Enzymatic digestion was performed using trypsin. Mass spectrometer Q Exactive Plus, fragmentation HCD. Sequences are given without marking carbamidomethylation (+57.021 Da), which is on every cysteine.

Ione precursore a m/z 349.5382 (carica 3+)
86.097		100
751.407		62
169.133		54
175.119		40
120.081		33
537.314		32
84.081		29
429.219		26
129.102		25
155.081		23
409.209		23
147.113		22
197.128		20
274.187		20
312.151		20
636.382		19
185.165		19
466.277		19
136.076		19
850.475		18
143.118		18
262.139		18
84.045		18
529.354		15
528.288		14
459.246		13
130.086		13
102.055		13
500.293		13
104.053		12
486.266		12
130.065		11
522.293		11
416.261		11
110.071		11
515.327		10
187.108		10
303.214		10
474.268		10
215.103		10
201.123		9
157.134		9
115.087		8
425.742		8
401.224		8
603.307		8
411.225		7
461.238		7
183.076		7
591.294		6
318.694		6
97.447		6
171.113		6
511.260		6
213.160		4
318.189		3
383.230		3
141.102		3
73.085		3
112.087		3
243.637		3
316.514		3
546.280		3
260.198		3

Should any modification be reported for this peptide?
No.

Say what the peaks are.
imm. K-NH3 at 84.081, imm. R-NH3 at 112.087, imm. Y at 136.076, a2 at 169.133, y1 at 175.119, b2 at 197.128, y2 at 303.214, y8^3+ at 316.514, y5^2+ at 318.694, a4 at 383.230, b4 at 411.225, y7^2+ at 425.742, y3 at 466.277, y8^2+ at 474.268, y4 at 537.314, y5 at 636.382, y6 at 751.407, y7 at 850.475

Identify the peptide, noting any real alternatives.
VPVDVAYKR (very strong, 99%)